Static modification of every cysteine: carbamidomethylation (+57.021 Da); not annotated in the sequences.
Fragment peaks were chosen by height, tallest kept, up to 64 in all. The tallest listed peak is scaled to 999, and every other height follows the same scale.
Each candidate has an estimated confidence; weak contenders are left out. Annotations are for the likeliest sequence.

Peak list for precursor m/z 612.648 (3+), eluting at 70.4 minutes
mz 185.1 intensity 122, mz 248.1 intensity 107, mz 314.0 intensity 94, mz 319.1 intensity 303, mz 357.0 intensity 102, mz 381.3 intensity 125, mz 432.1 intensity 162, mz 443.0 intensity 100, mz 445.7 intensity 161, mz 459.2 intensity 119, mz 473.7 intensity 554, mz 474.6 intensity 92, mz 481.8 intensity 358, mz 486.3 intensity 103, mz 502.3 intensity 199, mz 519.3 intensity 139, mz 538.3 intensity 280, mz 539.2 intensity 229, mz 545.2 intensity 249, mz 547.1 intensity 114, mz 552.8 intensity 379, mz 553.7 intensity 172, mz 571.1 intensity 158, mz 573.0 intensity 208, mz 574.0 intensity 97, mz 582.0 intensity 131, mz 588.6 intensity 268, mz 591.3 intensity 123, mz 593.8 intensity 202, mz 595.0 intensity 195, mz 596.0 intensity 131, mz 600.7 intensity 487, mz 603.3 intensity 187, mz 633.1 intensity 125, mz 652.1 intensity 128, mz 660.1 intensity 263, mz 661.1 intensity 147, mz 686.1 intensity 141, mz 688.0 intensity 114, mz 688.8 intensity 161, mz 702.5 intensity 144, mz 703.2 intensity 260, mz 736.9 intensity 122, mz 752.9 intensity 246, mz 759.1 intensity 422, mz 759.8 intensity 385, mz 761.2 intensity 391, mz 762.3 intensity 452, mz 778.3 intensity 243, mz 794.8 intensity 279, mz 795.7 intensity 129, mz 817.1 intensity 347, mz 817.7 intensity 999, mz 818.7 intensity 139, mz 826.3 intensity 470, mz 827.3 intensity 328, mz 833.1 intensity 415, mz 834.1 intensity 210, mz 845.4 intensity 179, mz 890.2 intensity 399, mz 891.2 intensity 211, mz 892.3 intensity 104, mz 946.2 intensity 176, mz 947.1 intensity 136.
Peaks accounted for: 473.7: b9^2+, 826.3: y15^2+, 762.3: y14^2+, 759.1: b14^2+, 833.1: b8, 890.2: y8, 761.2: y7, 319.1: y3, 538.3: b10^2+, 794.8: b15^2+, 588.6: b11^2+, 660.1: y6, 545.2: y5, 891.2: y8 isotope, 834.1: b8 isotope, 502.3: y9^2+, 845.4: b16^2+, 946.2: b9, 432.1: y4, 445.7: y8^2+, 571.1: b6, 661.1: y6 isotope, 686.1: b7, 947.1: b9 isotope, 633.1: y11^2+, 185.1: b2, 248.1: y2, 443.0: b4, 314.0: b3
Interpretation: AIEEGADFIETDILATK
Chance of being right: 85%
Alternative assignments: AIEEGADFIETDIIATK [15%]
Molecular formula: C81H130N18O30; Calculated mass: 1834.9200 Da; Matched intensity: 49%; Bonds covered: 14 of 16; Stretches of unproven order: A1-I2, G5-A6

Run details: Enzyme: trypsin. The data were collected using CID fragmentation. Fragment m/z values are accurate only to about 0.5.